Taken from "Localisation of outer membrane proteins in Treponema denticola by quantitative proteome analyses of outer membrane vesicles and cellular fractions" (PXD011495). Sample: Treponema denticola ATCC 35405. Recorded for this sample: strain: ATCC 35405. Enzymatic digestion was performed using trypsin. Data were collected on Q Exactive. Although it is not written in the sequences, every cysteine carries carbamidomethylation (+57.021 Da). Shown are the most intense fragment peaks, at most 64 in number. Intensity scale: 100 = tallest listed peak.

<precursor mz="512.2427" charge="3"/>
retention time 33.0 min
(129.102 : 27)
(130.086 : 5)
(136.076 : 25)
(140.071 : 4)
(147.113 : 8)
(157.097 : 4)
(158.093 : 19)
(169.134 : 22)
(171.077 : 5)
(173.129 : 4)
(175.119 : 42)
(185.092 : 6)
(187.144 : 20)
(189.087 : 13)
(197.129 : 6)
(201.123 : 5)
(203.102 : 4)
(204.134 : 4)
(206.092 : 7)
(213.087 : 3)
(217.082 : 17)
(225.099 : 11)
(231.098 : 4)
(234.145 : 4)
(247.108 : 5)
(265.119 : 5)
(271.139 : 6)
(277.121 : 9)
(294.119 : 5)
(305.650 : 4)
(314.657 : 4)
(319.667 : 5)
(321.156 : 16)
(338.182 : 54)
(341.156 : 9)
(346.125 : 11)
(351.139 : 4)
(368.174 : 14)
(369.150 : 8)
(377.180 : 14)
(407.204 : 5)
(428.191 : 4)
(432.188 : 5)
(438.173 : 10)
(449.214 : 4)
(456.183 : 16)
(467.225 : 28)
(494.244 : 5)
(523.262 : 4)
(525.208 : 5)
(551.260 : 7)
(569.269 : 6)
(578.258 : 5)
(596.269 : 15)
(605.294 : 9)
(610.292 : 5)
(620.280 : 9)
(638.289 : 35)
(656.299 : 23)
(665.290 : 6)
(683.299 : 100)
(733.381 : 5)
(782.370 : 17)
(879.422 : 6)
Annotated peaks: 175.119 y1 +R; 338.182 y2 +Y; 467.225 y3 +E; 596.269 y4 +E; 683.299 y5 +S; 782.370 y6 +V; 879.422 y7 +P; 369.150 b4; 456.183 b5 +S; 569.269 b6 +I; 656.299 b7 +S; 377.180 b8^2 +P; 158.093 y1-NH3; 321.156 y2-NH3; 449.214 y3-H2O; 578.258 y4-H2O; 665.290 y5-H2O; 351.139 b4-H2O; 438.173 b5-H2O; 551.260 b6-H2O; 638.289 b7-H2O; 368.174 b8-H2O^2; 341.156 a4; 428.191 a5; 157.097 int. SP-CO; 169.134 int. PV-CO; 173.129 int. SI-CO; 185.092 int. SP; 189.087 int. SE-CO; 197.129 int. PV; 201.123 int. SI; 217.082 int. SE; 225.099 int. SH; 346.125 int. SEE; 136.076 imm(Y)
Match: GSSHSISPVSEEYR 99%
Elemental formula: C64H99N19O25
Calculated mass: 1533.7059 Da
Precursor error: +0.2 ppm
Bond coverage: 10 of 13
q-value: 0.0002
Protein's organism: Treponema denticola
Order not shown by the fragments: G1-H4